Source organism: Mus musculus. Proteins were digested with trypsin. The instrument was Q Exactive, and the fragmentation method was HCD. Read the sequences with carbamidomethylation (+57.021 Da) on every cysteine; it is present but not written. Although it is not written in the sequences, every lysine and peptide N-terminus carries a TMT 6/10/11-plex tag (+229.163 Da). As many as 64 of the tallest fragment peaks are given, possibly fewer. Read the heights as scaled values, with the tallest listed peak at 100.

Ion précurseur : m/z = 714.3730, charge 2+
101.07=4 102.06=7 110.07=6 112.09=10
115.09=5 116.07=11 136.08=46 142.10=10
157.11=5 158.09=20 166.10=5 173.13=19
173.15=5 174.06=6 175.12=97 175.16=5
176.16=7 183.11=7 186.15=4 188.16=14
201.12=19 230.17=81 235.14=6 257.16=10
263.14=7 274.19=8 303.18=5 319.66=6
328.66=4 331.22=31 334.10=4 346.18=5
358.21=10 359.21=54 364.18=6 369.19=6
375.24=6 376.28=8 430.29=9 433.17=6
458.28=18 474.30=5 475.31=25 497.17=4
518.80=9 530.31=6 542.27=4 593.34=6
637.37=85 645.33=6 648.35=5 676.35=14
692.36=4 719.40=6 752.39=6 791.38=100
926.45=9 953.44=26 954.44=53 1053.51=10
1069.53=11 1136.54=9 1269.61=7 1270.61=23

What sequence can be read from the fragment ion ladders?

At charge 2+, a precursor m/z of 714.3730 gives a neutral mass of 1426.731 Da.

y ladder, read from the C-terminal end, beginning with water plus a proton (19.018):
y1 175.12: +156.10 = R
y2 274.19: +99.07 = V
y3 375.24: +101.05 = T
y4 474.30: +99.06 = V
y5 637.37: +163.07 = Y
y6 752.39: +115.02 = D
y? 1069.53: +317.14 = a gap that this step does not resolve
End of the y ladder to MH+: 358.21 = E with the terminal +229.16

b series, N-terminal end first, starting from the mass of a proton (1.007):
b1 359.21: +358.20 = E with the terminal +229.16
b2 458.28: +99.07 = V
b? 676.35: +218.07 = possibly A + M(+15.99), or M + S
b? 791.38: +115.03 = D
b? 954.44: +163.06 = Y
b? 1053.51: +99.07 = V
Whole peptide (MH+, less water) minus the last b ion: 356.22 = a gap that this step does not resolve

So far the sequence reads EV(218.07 Da)DYVTVR, with masses in place of the unread parts.

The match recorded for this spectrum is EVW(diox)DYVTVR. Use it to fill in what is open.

Gap 218.07 -> W(diox) (218.069)
The whole peptide comes to 1426.730 Da, against 1426.731 measured.

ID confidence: 0.90
Fragment annotation: 175.12 is y1; 274.19 is y2; 375.24 is y3; 474.30 is y4; 637.37 is y5; 752.39 is y6; 1069.53 is y8; 359.21 is b1; 458.28 is b2; 676.35 is b3; 791.38 is b4; 954.44 is b5; 1053.51 is b6; 157.11 is y1-H2O; 158.09 is y1-NH3; 257.16 is y2-NH3; 358.21 is y3-NH3; 953.44 is y7-NH3; 1136.54 is b7-H2O; 331.22 is a1; 430.29 is a2; 648.35 is a3; 926.45 is a5; 173.13 is int(VT-CO); 183.11 is int(VT-H2O); 201.12 is int(VT); 235.14 is int(YV-CO); 263.14 is int(YV); 334.10 is int(W(diox)D); 346.18 is int(YVT-H2O); 364.18 is int(YVT); 433.17 is int(VW(diox)D); 497.17 is int(W(diox)DY); 102.06 is E immonium; 112.09 is R-NH3 immonium; 136.08 is Y immonium; 230.17 is intact tag